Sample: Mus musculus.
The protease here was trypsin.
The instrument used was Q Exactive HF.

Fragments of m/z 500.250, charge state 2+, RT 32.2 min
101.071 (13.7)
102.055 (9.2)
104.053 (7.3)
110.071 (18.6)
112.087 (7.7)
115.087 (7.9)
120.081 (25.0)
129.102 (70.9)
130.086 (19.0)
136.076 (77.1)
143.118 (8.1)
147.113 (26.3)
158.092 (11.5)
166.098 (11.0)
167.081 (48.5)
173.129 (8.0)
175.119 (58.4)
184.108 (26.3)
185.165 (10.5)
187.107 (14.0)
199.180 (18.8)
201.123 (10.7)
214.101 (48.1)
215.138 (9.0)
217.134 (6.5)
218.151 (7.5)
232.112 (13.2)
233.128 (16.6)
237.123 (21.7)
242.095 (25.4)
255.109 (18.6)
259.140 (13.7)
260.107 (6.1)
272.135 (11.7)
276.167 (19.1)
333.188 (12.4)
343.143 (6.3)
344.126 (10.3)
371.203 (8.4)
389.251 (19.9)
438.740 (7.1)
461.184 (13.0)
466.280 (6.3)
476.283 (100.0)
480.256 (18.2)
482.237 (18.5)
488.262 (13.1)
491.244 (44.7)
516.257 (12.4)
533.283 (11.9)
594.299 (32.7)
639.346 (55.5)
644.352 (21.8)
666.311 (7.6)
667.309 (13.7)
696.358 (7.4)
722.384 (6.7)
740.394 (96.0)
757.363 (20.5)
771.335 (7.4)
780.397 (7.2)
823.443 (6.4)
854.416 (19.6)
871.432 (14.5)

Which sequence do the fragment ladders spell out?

The precursor sits at m/z 500.250 with charge 2+, so the neutral mass is 998.485 Da.

y-ion ladder, read starting at the C-terminus, from H2O plus a proton (19.018):
y1 175.119: +156.101 = R
y2 276.167: +101.048 = T
y3 389.251: +113.084 = L/I
y4 476.283: +87.032 = S
y5 639.346: +163.063 = Y
y6 740.394: +101.048 = T
y7 871.432: +131.038 = M
Last y ion to MH+: 128.06 = Q

Match: QMTYSLTR, calculated mass 998.486 Da. The ladders do not distinguish L from I.

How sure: secure
What each peak is:
175.119 → y1
276.167 → y2
389.251 → y3
476.283 → y4
639.346 → y5
740.394 → y6
871.432 → y7
260.107 → b2
158.092 → y1-NH3
259.140 → y2-NH3
722.384 → y6-H2O
242.095 → b2-H2O
343.143 → b3-H2O
344.126 → b3-NH3
101.071 → a1
232.112 → a2
491.244 → precursor-H2O^2
173.129 → internal SL-CO
201.123 → internal SL
215.138 → internal LT
104.053 → Imm-M
112.087 → Imm-R-NH3
136.076 → Imm-Y
Further peaks fit a co-eluting peptide: DRPFKPYNFSAR (3+), giving b2 272.135, y3 333.188, y4 480.256, b4 516.257, y5 594.299, b5 644.352, y6 757.363, y7 854.416